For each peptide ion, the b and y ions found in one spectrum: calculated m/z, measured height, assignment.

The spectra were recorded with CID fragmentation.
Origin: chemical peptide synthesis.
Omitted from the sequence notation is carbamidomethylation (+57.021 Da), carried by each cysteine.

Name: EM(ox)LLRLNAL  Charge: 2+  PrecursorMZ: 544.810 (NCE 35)
203.139 237 y2
277.085 82 b2
317.182 132 y3
330.181 9 b5 2+
350.229 4 y6 2+
390.169 45 b3
406.771 50 y7 2+
430.266 212 y4
443.744 115 b7 2+
479.263 999 b8 2+
503.253 61 b4
586.367 722 y5
659.354 87 b5
699.451 213 y6
772.439 98 b6
812.535 268 y7
886.482 104 b7
957.519 70 b8
959.571 15 y8

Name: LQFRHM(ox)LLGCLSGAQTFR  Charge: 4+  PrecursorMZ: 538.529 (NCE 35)
175.119 33 y1
212.121 21 y3 2+
228.131 15 b5 3+
242.150 42 b2
273.163 7 b4 2+
276.150 81 y4 2+
277.143 8 b6 3+
311.669 51 y5 2+
322.187 163 y2
340.180 126 y6 2+
341.693 22 b5 2+
383.696 142 y7 2+
389.218 18 b3
415.211 35 b6 2+
423.235 313 y3
424.883 137 b10 3+
440.238 45 y8 2+
462.578 98 b11 3+
471.753 61 b7 2+
491.588 999 b12 3+
520.253 143 y9 2+
528.295 64 b8 2+
534.274 27 b14 3+
536.266 1 y14 3+
545.319 9 b4
551.294 446 y4
556.805 15 b9 2+
576.961 170 b15 3+
588.299 29 y15 3+
605.306 86 y11 2+
610.643 221 b16 3+
622.331 102 y5
636.821 457 b10 2+
637.322 457 y16 3+
679.352 415 y6
682.378 20 b5
693.363 519 b11 2+
735.366 51 y13 2+
736.879 402 b12 2+
765.389 805 b13 2+
766.384 385 y7
800.908 74 b14 2+
829.414 7 b6
864.937 36 b15 2+
879.468 5 y8
942.498 1 b7

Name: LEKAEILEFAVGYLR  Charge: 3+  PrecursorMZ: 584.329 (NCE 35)
175.119 11 y1
186.118 1 b3 2+
221.637 1 b4 2+
226.137 2 y3 2+
243.134 21 b2
254.648 1 y4 2+
286.158 1 b5 2+
288.203 43 y2
304.182 26 y5 2+
339.700 19 y6 2+
342.700 4 b6 2+
371.229 28 b3
399.242 26 b7 2+
413.235 105 y7 2+
442.266 45 b4
451.266 256 y3
477.756 24 y8 2+
508.288 999 y4
534.298 25 y9 2+
537.297 111 b9 2+
571.309 39 b5
572.816 275 b10 2+
607.356 494 y5
622.350 687 b11 2+
650.861 144 b12 2+
655.361 2 y11 2+
678.393 168 y6
684.393 87 b6
732.393 83 b13 2+
754.927 15 y13 2+
788.935 90 b14 2+
797.477 58 b7
819.448 6 y14 2+
825.462 88 y7
926.519 84 b8
954.504 28 y8
1067.588 1 y9
1073.588 19 b9
1144.625 46 b10
1180.672 1 y10
1243.693 1 b11
1300.715 1 b12
1463.778 1 b13

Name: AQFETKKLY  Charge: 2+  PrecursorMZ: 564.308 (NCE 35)
182.081 70 y1
200.103 228 b2
276.181 6 y4 2+
295.165 176 y2
326.705 44 y5 2+
347.171 97 b3
353.182 4 b6 2+
391.226 8 y6 2+
417.229 26 b7 2+
423.260 155 y3
464.761 999 y7 2+
473.771 988 b8 2+
476.214 64 b4
528.790 75 y8 2+
551.355 61 y4
577.262 46 b5
652.403 211 y5
705.357 51 b6
781.445 236 y6
833.452 285 b7
928.514 764 y7
946.536 94 b8
1056.572 1 y8

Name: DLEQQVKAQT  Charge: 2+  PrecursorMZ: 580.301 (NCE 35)
229.118 45 b2
248.124 29 y2
319.161 41 y3
358.161 57 b3
401.725 14 y7 2+
421.224 33 b7 2+
447.256 317 y4
456.743 132 b8 2+
466.246 68 y8 2+
486.219 50 b4
520.772 999 b9 2+
522.788 28 y9 2+
546.325 125 y5
614.278 95 b5
674.383 90 y6
713.346 480 b6
802.442 77 y7
841.441 119 b7
912.479 212 b8
931.484 27 y8
1040.537 72 b9
1044.568 1 y9

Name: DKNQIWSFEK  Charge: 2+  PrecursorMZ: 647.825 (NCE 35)
244.129 118 b2
276.155 61 y2
300.161 9 b5 2+
358.172 85 b3
393.201 9 b6 2+
405.213 15 y6 2+
423.224 145 y3
469.243 109 y7 2+
486.231 58 b4
510.251 575 b8 2+
510.256 575 y4
526.264 34 y8 2+
574.772 25 b9 2+
590.311 622 y9 2+
599.315 220 b5
696.335 999 y5
785.394 197 b6
809.419 531 y6
872.426 61 b7
937.478 391 y7
1019.495 61 b8
1051.521 921 y8
1148.537 164 b9
1179.616 1 y9

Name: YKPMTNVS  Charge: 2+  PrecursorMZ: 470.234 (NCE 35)
205.118 37 y2
260.633 1 b4 2+
292.166 749 b2
311.157 3 b5 2+
319.161 6 y3
388.702 24 y7 2+
389.218 24 b3
417.713 195 b7 2+
420.209 13 y4
520.259 9 b4
551.249 9 y5
621.307 4 b5
648.302 999 y6
735.349 45 b6
776.397 14 y7
834.418 83 b7

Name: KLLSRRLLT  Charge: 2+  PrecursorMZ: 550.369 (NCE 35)
233.150 8 y2
242.186 34 b2
346.234 12 y3
355.270 96 b3
373.238 160 y6 2+
377.756 119 b6 2+
429.780 63 y7 2+
434.298 237 b7 2+
442.302 27 b4
486.322 375 y8 2+
490.840 999 b8 2+
502.335 191 y4
598.404 165 b5
658.436 58 y5
745.468 56 y6
754.505 31 b6
858.552 62 y7
867.589 7 b7
971.636 72 y8
980.673 9 b8

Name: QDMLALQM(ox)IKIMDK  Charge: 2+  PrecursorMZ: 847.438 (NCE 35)
244.093 7 b2
262.140 59 y2
375.133 109 b3
393.180 152 y3
488.217 122 b4
506.264 201 y4
559.254 121 b5
568.314 61 y9 2+
603.833 88 y10 2+
634.359 215 y5
651.351 48 b11 2+
660.375 99 y11 2+
672.339 66 b6
725.895 149 y12 2+
747.443 104 y6
774.385 136 b13 2+
783.409 999 y13 2+
800.397 48 b7
894.479 140 y7
947.432 93 b8
1022.537 224 y8
1060.517 75 b9
1135.621 218 y9
1188.612 24 b10
1206.658 145 y10
1301.696 112 b11
1319.743 40 y11
1432.736 80 b12
1450.783 41 y12
1547.763 172 b13
1565.810 29 y13

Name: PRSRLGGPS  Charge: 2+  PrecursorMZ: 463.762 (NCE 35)
203.103 804 y2
249.151 57 b4 2+
254.161 198 b2
260.124 25 y3
305.693 40 b5 2+
317.146 29 y4
334.204 39 b6 2+
337.185 21 y7 2+
341.193 45 b3
411.241 999 b8 2+
415.236 183 y8 2+
430.230 62 y5
497.294 40 b4
586.331 34 y6
610.378 50 b5
667.400 107 b6
673.363 259 y7
724.421 484 b7
821.474 108 b8
829.464 13 y8